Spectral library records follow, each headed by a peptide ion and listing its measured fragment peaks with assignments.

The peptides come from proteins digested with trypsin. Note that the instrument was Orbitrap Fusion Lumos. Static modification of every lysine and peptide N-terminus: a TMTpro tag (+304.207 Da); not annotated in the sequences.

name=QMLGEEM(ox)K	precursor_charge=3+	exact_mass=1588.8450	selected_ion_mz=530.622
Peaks
mz 187.071 intensity 0.11 [int. GE];
mz 195.076 intensity 0.10;
mz 226.814 intensity 0.10;
mz 226.831 intensity 0.08;
mz 230.170 intensity 0.07;
mz 230.664 intensity 0.03;
mz 241.082 intensity 0.04 [int. EE-H2O];
mz 259.074 intensity 0.07;
mz 259.091 intensity 0.03 [int. EE];
mz 267.682 intensity 0.16 [y2-CH4SO²⁺];
mz 299.681 intensity 0.07 [y2²⁺];
mz 305.214 intensity 0.14 [intact tag];
mz 316.114 intensity 0.04 [int. GEE];
mz 322.242 intensity 0.04;
mz 323.198 intensity 0.09;
mz 332.203 intensity 0.03;
mz 355.198 intensity 0.05 [y3-H2O²⁺];
mz 378.714 intensity 0.02;
mz 387.719 intensity 0.06;
mz 388.288 intensity 0.13;
mz 402.205 intensity 0.03;
mz 405.278 intensity 0.10 [a1];
mz 432.271 intensity 0.04;
mz 433.273 intensity 0.94 [b1];
mz 437.724 intensity 0.03;
mz 439.224 intensity 0.04;
mz 450.315 intensity 0.04;
mz 451.320 intensity 0.78 [y1];
mz 534.357 intensity 0.22 [y2-CH4SO];
mz 536.318 intensity 0.15 [a2];
mz 563.313 intensity 0.04;
mz 564.313 intensity 1.00 [b2];
mz 580.309 intensity 0.03;
mz 582.359 intensity 0.03;
mz 598.356 intensity 0.15 [y2];
mz 603.378 intensity 0.02;
mz 645.389 intensity 0.08;
mz 649.401 intensity 0.09 [a3];
mz 663.400 intensity 0.10 [y3-CH4SO];
mz 666.343 intensity 0.02;
mz 677.397 intensity 0.28 [b3];
mz 709.386 intensity 0.04 [y3-H2O];
mz 715.390 intensity 0.02;
mz 717.397 intensity 0.02 [b4-NH3];
mz 727.400 intensity 0.07 [y3];
mz 733.423 intensity 0.02;
mz 734.419 intensity 0.29 [b4];
mz 745.333 intensity 0.02;
mz 774.434 intensity 0.02;
mz 792.446 intensity 0.02 [y4-CH4SO];
mz 801.465 intensity 0.01;
mz 813.441 intensity 0.03;
mz 831.450 intensity 0.03;
mz 835.469 intensity 0.07 [a5];
mz 849.464 intensity 0.11 [y5-CH4SO];
mz 856.439 intensity 0.02 [y4];
mz 863.460 intensity 0.15 [b5];
mz 895.455 intensity 0.02 [y5-H2O];
mz 913.457 intensity 0.03 [y5];
mz 974.500 intensity 0.02 [b6-H2O];
mz 978.304 intensity 0.01;
mz 992.509 intensity 0.06 [b6];
mz 1155.928 intensity 0.02;
mz 1358.665 intensity 0.01
$$$$
Confidence in the match: firm

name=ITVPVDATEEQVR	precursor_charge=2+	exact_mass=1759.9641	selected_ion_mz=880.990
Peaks
mz 175.119 intensity 0.11 [y1];
mz 226.813 intensity 0.07;
mz 226.830 intensity 0.08;
mz 230.170 intensity 0.05;
mz 232.177 intensity 0.03;
mz 233.186 intensity 0.02;
mz 257.160 intensity 0.02 [y2-NH3];
mz 274.186 intensity 0.03 [y2];
mz 304.230 intensity 0.02;
mz 305.214 intensity 0.12 [intact tag];
mz 312.155 intensity 0.06 [int. PVD];
mz 383.191 intensity 0.02 [int. PVDA];
mz 390.303 intensity 0.21 [a1];
mz 402.245 intensity 0.11 [y3];
mz 418.298 intensity 0.43 [b1];
mz 475.320 intensity 0.04;
mz 491.351 intensity 0.02 [a2];
mz 500.803 intensity 0.03;
mz 501.338 intensity 0.07 [b2-H2O];
mz 519.346 intensity 0.38 [b2];
mz 531.287 intensity 0.13 [y4];
mz 542.825 intensity 0.03;
mz 574.390 intensity 0.04;
mz 590.419 intensity 0.10 [a3];
mz 600.403 intensity 0.14 [b3-H2O];
mz 607.343 intensity 0.02;
mz 618.414 intensity 0.43 [b3];
mz 742.324 intensity 0.02;
mz 762.377 intensity 0.02;
mz 814.537 intensity 0.04 [b5];
mz 832.414 intensity 0.57 [y7];
mz 859.477 intensity 0.05;
mz 872.485 intensity 0.07;
mz 929.561 intensity 0.08 [b6];
mz 947.440 intensity 0.04 [y8];
mz 948.444 intensity 0.05;
mz 970.451 intensity 0.02;
mz 1001.606 intensity 0.03;
mz 1126.545 intensity 0.03 [y10-NH3];
mz 1127.538 intensity 0.04;
mz 1143.561 intensity 0.38 [y10];
mz 1144.564 intensity 0.78;
mz 1231.690 intensity 0.02;
mz 1242.630 intensity 0.06 [y11];
mz 1243.632 intensity 0.14;
mz 1300.659 intensity 0.02;
mz 1343.678 intensity 0.16 [y12];
mz 1344.680 intensity 0.48;
mz 1360.730 intensity 0.03;
mz 1457.765 intensity 0.07;
mz 1488.794 intensity 0.02;
mz 1529.797 intensity 0.03;
mz 1530.802 intensity 0.05;
mz 1532.805 intensity 0.10;
mz 1562.833 intensity 0.04;
mz 1583.810 intensity 0.05;
mz 1588.830 intensity 0.06;
mz 1589.833 intensity 0.12;
mz 1599.842 intensity 0.07;
mz 1600.833 intensity 0.43;
mz 1602.835 intensity 0.49;
mz 1605.851 intensity 0.17;
mz 1606.853 intensity 1.00;
mz 1635.846 intensity 0.05
$$$$
Confidence in the match: firm

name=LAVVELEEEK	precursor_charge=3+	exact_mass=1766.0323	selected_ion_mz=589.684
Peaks
mz 121.364 intensity 0.05;
mz 215.138 intensity 0.05 [int. EL-CO];
mz 225.240 intensity 0.05;
mz 226.821 intensity 1.00;
mz 229.118 intensity 0.08 [int. VE];
mz 230.170 intensity 0.08;
mz 241.080 intensity 0.09;
mz 243.134 intensity 0.12 [int. EL];
mz 258.144 intensity 0.05;
mz 281.679 intensity 0.09 [y2-H2O²⁺];
mz 290.685 intensity 0.04 [y2²⁺];
mz 305.214 intensity 0.06 [intact tag];
mz 317.101 intensity 0.05;
mz 344.238 intensity 0.09;
mz 375.196 intensity 0.06;
mz 388.288 intensity 0.09;
mz 404.283 intensity 0.06;
mz 406.262 intensity 0.06;
mz 408.761 intensity 0.08;
mz 418.297 intensity 0.17 [b1];
mz 435.674 intensity 0.04;
mz 449.747 intensity 0.06;
mz 451.319 intensity 0.60 [y1];
mz 477.297 intensity 0.27;
mz 489.336 intensity 0.29 [b2];
mz 561.361 intensity 0.05;
mz 562.347 intensity 0.09 [y2-H2O];
mz 564.403 intensity 0.14;
mz 580.360 intensity 0.28 [y2];
mz 607.285 intensity 0.17;
mz 608.296 intensity 0.06;
mz 677.375 intensity 0.06;
mz 677.488 intensity 0.08;
mz 687.470 intensity 0.52 [b4];
mz 709.403 intensity 0.34 [y3];
mz 722.315 intensity 0.27;
mz 745.322 intensity 0.08;
mz 816.513 intensity 0.78 [b5];
mz 818.492 intensity 0.12;
mz 820.434 intensity 0.06 [y4-H2O];
mz 838.444 intensity 0.14 [y4];
mz 839.263 intensity 0.05;
mz 849.426 intensity 0.20;
mz 1064.465 intensity 0.08;
mz 1155.805 intensity 0.07;
mz 1417.764 intensity 0.05;
mz 1766.153 intensity 0.05
$$$$
Confidence in the match: firm

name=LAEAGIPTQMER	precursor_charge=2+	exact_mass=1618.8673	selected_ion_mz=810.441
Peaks
mz 226.816 intensity 0.09;
mz 226.832 intensity 0.04;
mz 230.170 intensity 0.09;
mz 232.177 intensity 0.05;
mz 305.214 intensity 0.11 [intact tag];
mz 309.155 intensity 0.04 [int. PTQ-H2O];
mz 327.166 intensity 0.06 [int. PTQ];
mz 376.252 intensity 0.04;
mz 388.287 intensity 0.03;
mz 390.304 intensity 0.08 [a1];
mz 392.247 intensity 0.03;
mz 418.299 intensity 0.22 [b1];
mz 433.273 intensity 0.03;
mz 451.320 intensity 0.17;
mz 489.336 intensity 0.09 [b2];
mz 564.405 intensity 0.08;
mz 580.361 intensity 0.02;
mz 587.247 intensity 0.03 [int. PTQME];
mz 594.305 intensity 0.07;
mz 618.380 intensity 0.11 [b3];
mz 677.488 intensity 0.03;
mz 689.414 intensity 0.06 [b4];
mz 693.447 intensity 0.03;
mz 698.939 intensity 0.03;
mz 701.328 intensity 0.03;
mz 733.396 intensity 0.02;
mz 744.335 intensity 0.10 [y6-NH3];
mz 746.437 intensity 0.22 [b5];
mz 748.525 intensity 0.06;
mz 761.361 intensity 0.20 [y6];
mz 788.429 intensity 0.03;
mz 791.410 intensity 0.09;
mz 791.968 intensity 0.03;
mz 801.442 intensity 0.05 [parent-H2O²⁺];
mz 831.525 intensity 0.07 [a6];
mz 848.422 intensity 0.05;
mz 849.533 intensity 0.11;
mz 859.521 intensity 0.24 [b6];
mz 872.396 intensity 0.12;
mz 931.468 intensity 0.09 [y8];
mz 943.433 intensity 0.10;
mz 964.563 intensity 0.05;
mz 1002.502 intensity 0.21 [y9];
mz 1026.619 intensity 0.03;
mz 1034.483 intensity 0.06;
mz 1056.516 intensity 0.11;
mz 1131.545 intensity 0.11 [y10];
mz 1135.107 intensity 0.03;
mz 1135.610 intensity 0.05;
mz 1137.114 intensity 0.02;
mz 1138.109 intensity 0.06;
mz 1169.597 intensity 0.05;
mz 1202.583 intensity 0.28 [y11];
mz 1315.669 intensity 0.07;
mz 1387.712 intensity 0.03;
mz 1388.710 intensity 0.08;
mz 1390.716 intensity 0.06;
mz 1441.714 intensity 0.04;
mz 1442.721 intensity 0.09;
mz 1447.733 intensity 0.08;
mz 1458.740 intensity 0.39;
mz 1460.740 intensity 1.00;
mz 1464.763 intensity 0.81;
mz 1489.737 intensity 0.07
$$$$
Confidence in the match: firm

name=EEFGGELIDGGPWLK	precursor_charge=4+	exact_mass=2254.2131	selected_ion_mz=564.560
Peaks
mz 120.081 intensity 0.17 [F immonium];
mz 159.092 intensity 0.05 [W immonium];
mz 226.817 intensity 0.19;
mz 226.833 intensity 0.05;
mz 229.118 intensity 0.01 [int. ID];
mz 230.170 intensity 0.10;
mz 232.177 intensity 0.02;
mz 233.187 intensity 0.03;
mz 244.093 intensity 0.04 [int. GGE];
mz 256.145 intensity 0.09 [int. PW-CO];
mz 282.706 intensity 0.02 [y2²⁺];
mz 284.140 intensity 0.10 [int. PW];
mz 300.156 intensity 0.02 [int. GEL];
mz 305.215 intensity 0.09 [intact tag];
mz 321.682 intensity 0.04;
mz 323.225 intensity 0.03;
mz 335.240 intensity 0.02;
mz 341.162 intensity 0.03 [int. GPW];
mz 370.188 intensity 0.03;
mz 384.198 intensity 0.04;
mz 388.289 intensity 0.05;
mz 395.215 intensity 0.05;
mz 412.711 intensity 0.02;
mz 424.273 intensity 0.10 [y4²⁺];
mz 434.258 intensity 0.12 [b1];
mz 450.317 intensity 0.05;
mz 451.321 intensity 1.00 [y1];
mz 461.304 intensity 0.03;
mz 477.230 intensity 0.03;
mz 485.214 intensity 0.04;
mz 535.305 intensity 0.04 [a2];
mz 545.288 intensity 0.04 [b2-H2O];
mz 546.393 intensity 0.04 [y2-H2O];
mz 598.299 intensity 0.04;
mz 608.283 intensity 0.02;
mz 626.293 intensity 0.02;
mz 632.395 intensity 0.02;
mz 682.372 intensity 0.02 [a3];
mz 692.359 intensity 0.03 [b3-H2O];
mz 710.370 intensity 0.13 [b3];
mz 745.392 intensity 0.02;
mz 750.483 intensity 0.11 [y3];
mz 765.435 intensity 0.01;
mz 767.388 intensity 0.11 [b4];
mz 824.413 intensity 0.17 [b5];
mz 847.539 intensity 0.04 [y4];
mz 874.030 intensity 0.01;
mz 904.557 intensity 0.02 [y5];
mz 925.460 intensity 0.05 [a6];
mz 935.442 intensity 0.02 [b6-H2O];
mz 952.454 intensity 0.02;
mz 953.455 intensity 0.42 [b6];
mz 961.579 intensity 0.02 [y6];
mz 973.574 intensity 0.02;
mz 1065.561 intensity 0.01;
mz 1066.540 intensity 0.12 [b7];
mz 1076.608 intensity 0.03 [y7];
mz 1408.694 intensity 0.03 [b11];
mz 1843.896 intensity 0.01
$$$$
Confidence in the match: firm